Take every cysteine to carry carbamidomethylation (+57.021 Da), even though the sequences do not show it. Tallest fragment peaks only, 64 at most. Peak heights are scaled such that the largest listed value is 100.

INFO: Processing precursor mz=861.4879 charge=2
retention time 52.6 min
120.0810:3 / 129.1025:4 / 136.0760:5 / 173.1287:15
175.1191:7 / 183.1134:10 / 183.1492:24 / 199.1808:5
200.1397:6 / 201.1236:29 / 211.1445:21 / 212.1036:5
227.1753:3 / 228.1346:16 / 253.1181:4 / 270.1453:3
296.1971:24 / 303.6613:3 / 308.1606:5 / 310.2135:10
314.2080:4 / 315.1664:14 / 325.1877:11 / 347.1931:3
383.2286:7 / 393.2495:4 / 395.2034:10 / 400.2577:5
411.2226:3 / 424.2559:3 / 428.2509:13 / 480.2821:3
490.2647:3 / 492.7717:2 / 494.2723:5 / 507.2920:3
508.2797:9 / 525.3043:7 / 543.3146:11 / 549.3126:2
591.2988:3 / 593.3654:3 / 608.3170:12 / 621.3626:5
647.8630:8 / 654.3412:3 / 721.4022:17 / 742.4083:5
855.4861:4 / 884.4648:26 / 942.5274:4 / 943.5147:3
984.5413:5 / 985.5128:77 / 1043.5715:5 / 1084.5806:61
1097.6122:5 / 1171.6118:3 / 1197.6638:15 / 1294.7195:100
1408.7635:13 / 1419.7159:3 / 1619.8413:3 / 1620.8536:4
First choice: ISLNPIVTYLNVGYR
Assignment confidence: confident, 99%
Competing matches: none close
Elemental formula: C80H128N20O22
Mass error: +5.8 ppm
Bonds covered: 12 of 14
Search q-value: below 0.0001
Precursor neutral mass: 1720.961 Da
Residues whose order the peaks leave open: I1-S2, G13-Y14
Fragment matches: 1294.7195 y11, 985.5128 y8, 1084.5806 y9, 201.1236 b2, 884.4648 y7, 183.1492 int. PI-CO, 296.1971 b3-H2O, 211.1445 int. PI, 721.4022 y6, 228.1346 int. LN, 1197.6638 y10, 173.1287 a2, 315.1664 int. SLN, 428.2509 b4, 1408.7635 y12, 608.3170 y5, 325.1877 int. LNP, 183.1134 b2-H2O, 395.2034 y3, 310.2135 int. PIV, 508.2797 b5-NH3, 647.8630 y11^2, 175.1191 y1, 525.3043 b5, 200.1397 int. LN-CO, 984.5413 b9-NH3, 494.2723 y4, 212.1036 int. NP, 136.0760 imm Y, 621.3626 b6-NH3, 400.2577 a4, 314.2080 b3, 424.2559 int. NPIV, 411.2226 b4-NH3, 507.2920 b5-H2O, 490.2647 int. YLNV

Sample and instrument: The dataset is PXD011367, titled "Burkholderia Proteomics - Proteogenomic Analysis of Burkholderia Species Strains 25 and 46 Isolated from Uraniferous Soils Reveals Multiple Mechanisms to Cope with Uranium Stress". Taxonomy: Burkholderia sp. H5.7(2011). Sample details: strain: SRS-46; genome: SAMN08567954; material: cells; treatment: uranyl nitrate; dose: 1000 µM uranium; time: 1 day; medium: 4 M medium with 0.04% yeast extract. The peptides come from proteins digested with trypsin. The instrument in this experiment was Q Exactive.